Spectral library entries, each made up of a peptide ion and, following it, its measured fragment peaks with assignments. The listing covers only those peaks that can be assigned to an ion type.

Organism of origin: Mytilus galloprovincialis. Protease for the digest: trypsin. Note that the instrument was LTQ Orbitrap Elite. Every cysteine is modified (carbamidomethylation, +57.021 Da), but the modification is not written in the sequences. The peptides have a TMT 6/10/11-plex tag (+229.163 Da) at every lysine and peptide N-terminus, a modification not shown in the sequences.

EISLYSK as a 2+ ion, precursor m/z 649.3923
136.076:8 (Y immonium)
230.170:100 (intact tag)
331.219:31 (a1+)
359.213:72 (b1+)
376.276:20 (y1+)
444.302:14 (a2+)
463.309:34 (y2+)
472.298:33 (b2+)
531.335:7 (a3+)
559.330:57 (b3+)
626.372:37 (y3+)
644.420:15 (a4+)
654.402:5 (b4-H2O+)
672.415:42 (b4+)
739.457:21 (y4+)
807.482:14 (a5+)
826.488:42 (y5+)
835.478:26 (b5+)
922.512:8 (b6+)
939.573:24 (y6+)
1297.772:19 (precursor+)
Match confidence: 98%

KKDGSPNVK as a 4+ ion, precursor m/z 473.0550
230.170:100 (intact tag)
376.276:90 (y1+)
475.344:36 (y2+)
505.318:10 (b8+++)
589.388:36 (y3+)
686.441:26 (y4+)
830.491:9 (y6+)
1414.860:17 (b7+)
Match confidence: 99%

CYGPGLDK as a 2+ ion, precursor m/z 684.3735
230.170:100 (intact tag)
362.206:25 (a1+)
376.275:45 (y1+)
383.193:9 (PGLD internal)
390.201:60 (b1+)
491.301:13 (y2+)
525.270:19 (a2+)
553.265:24 (b2+)
604.385:9 (y3+)
610.284:23 (b3+)
758.461:37 (y5+)
764.358:13 (b5+)
815.482:47 (y6+)
978.544:36 (y7+)
992.476:21 (b7+)
Match confidence: 99%